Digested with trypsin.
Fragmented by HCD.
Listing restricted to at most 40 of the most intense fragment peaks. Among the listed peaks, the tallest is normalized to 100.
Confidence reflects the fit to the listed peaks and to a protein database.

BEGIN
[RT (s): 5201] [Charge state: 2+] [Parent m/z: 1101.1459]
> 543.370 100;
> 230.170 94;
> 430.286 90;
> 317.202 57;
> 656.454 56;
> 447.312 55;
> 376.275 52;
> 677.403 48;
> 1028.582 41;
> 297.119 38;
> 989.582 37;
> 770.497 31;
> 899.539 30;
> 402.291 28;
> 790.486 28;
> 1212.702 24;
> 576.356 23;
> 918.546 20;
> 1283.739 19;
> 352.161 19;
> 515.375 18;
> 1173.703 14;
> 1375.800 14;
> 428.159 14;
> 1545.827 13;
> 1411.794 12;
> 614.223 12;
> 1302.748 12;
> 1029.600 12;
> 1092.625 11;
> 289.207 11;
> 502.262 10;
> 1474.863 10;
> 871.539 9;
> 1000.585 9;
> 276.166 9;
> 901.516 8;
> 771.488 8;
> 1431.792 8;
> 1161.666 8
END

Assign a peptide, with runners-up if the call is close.
(tmt)-SLLLNEEALAQITEAK(tmt) (high, 99%)

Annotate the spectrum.
* 376.275 = y1
* 447.312 = y2
* 576.356 = y3
* 677.403 = y4
* 790.486 = y5
* 918.546 = y6
* 989.582 = y7
* 1173.703 = y9
* 1302.748 = y10
* 1431.792 = y11
* 1545.827 = y12
* 317.202 = b1
* 430.286 = b2
* 543.370 = b3
* 656.454 = b4
* 770.497 = b5
* 899.539 = b6
* 1028.582 = b7
* 1212.702 = b9
* 1283.739 = b10
* 1411.794 = b11
* 901.516 = y6-NH3
* 289.207 = a1
* 402.291 = a2
* 515.375 = a3
* 871.539 = a6
* 1000.585 = a7
* 1092.625 = parent-NH3^2+
* 230.170 = tag ion

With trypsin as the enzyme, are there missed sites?
None present.